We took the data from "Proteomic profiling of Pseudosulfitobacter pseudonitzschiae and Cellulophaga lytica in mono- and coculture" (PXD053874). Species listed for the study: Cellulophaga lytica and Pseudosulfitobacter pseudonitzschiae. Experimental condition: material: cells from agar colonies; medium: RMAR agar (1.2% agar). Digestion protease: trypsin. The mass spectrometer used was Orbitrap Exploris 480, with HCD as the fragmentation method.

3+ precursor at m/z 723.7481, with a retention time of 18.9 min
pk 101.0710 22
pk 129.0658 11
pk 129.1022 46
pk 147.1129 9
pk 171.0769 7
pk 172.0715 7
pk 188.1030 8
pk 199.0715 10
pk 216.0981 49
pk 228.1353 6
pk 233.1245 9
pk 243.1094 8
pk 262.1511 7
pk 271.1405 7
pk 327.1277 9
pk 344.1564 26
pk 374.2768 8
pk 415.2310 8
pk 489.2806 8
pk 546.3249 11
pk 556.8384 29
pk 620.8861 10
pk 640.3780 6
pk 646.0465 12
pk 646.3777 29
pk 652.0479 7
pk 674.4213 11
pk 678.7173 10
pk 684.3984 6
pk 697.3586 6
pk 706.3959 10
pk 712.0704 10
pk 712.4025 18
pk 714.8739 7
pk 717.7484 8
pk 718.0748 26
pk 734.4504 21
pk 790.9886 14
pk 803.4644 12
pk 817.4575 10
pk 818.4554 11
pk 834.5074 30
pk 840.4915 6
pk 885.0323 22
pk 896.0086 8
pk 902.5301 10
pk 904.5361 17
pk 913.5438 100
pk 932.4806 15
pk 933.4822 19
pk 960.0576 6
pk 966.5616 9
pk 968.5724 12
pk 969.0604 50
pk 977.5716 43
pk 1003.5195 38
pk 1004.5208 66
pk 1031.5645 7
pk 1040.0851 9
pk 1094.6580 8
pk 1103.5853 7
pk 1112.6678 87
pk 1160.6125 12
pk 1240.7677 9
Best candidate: TNQGTSINLKPIVEKGDKVK
Estimated probability: 0.99
Runners-up: n/a
Precursor error: +2.8 ppm
Backbone bonds with an ion: 14 of 19
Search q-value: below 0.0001
Source protein: DNA-directed RNA polymerase subunit beta (rpoB, F0RA30)
Protein positions: 723-742
Organism: Cellulophaga lytica
Measured neutral mass: 2168.222 Da
Marked peaks:
m/z 101.0710: immonium Q
m/z 129.1022: y(1)-H2O+
m/z 147.1129: y(1)+
m/z 188.1030: a(2)+
m/z 199.0715: b(2)-NH3+
m/z 216.0981: b(2)+
m/z 228.1353: int. IN
m/z 243.1094: int. NQ
m/z 327.1277: b(3)-NH3+
m/z 344.1564: b(3)+
m/z 374.2768: y(3)+
m/z 546.3249: y(5)+
m/z 556.8384: y(10)++
m/z 620.8861: y(11)++
m/z 652.0479: y(18)+++
m/z 674.4213: y(6)+
m/z 717.7484: precursor-H2O+++
m/z 718.0748: precursor-NH3+++
m/z 734.4504: y(13)++
m/z 790.9886: y(14)++
m/z 803.4644: y(7)+
m/z 834.5074: y(15)++
m/z 885.0323: y(16)++
m/z 902.5301: y(8)+
m/z 904.5361: y(17)-H2O++
m/z 913.5438: y(17)++
m/z 968.5724: y(18)-H2O++
m/z 969.0604: y(18)-NH3++
m/z 977.5716: y(18)++
m/z 1094.6580: y(10)-H2O+
m/z 1112.6678: y(10)+
m/z 1240.7677: y(11)+